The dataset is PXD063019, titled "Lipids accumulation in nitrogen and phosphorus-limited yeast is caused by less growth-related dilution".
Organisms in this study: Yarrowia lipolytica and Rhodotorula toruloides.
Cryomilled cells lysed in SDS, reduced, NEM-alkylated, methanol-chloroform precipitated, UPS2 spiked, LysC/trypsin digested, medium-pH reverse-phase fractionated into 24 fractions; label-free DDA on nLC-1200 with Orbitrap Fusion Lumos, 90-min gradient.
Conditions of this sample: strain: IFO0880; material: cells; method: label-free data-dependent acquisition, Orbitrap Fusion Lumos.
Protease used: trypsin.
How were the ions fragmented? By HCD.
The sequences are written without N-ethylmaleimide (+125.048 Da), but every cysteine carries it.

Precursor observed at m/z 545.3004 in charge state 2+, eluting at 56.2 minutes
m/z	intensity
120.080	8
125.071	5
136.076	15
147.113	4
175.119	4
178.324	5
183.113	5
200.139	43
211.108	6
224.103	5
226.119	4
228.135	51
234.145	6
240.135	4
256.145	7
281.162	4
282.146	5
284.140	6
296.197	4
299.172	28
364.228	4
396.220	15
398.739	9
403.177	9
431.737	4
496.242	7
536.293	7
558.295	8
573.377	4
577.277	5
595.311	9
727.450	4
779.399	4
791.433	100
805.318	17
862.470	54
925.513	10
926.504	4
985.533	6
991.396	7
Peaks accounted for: 791.43 y7; 862.47 y8; 228.14 b2; 200.14 a2; 299.17 b3; 396.22 b4; 595.31 y5; 120.08 Imm-F; 558.30 internal-PVVFD; 496.24 y4; 536.29 precursor-H2O++; 211.11 b2-NH3; 234.15 y2; 282.15 b3-NH3; 147.11 y1; 431.74 y8++; 296.20 internal-PVV; 281.16 b3-H2O
Top candidate: NLAPVVFDSK (prob. 99%)
Calculated mass: 1088.5866 Da | Precursor mass error: -0.3 ppm | Explained intensity: 72% | Backbone bonds with an ion: 7 of 9 | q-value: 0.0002 | Residues the ladder does not order: N1-L2, F7-D8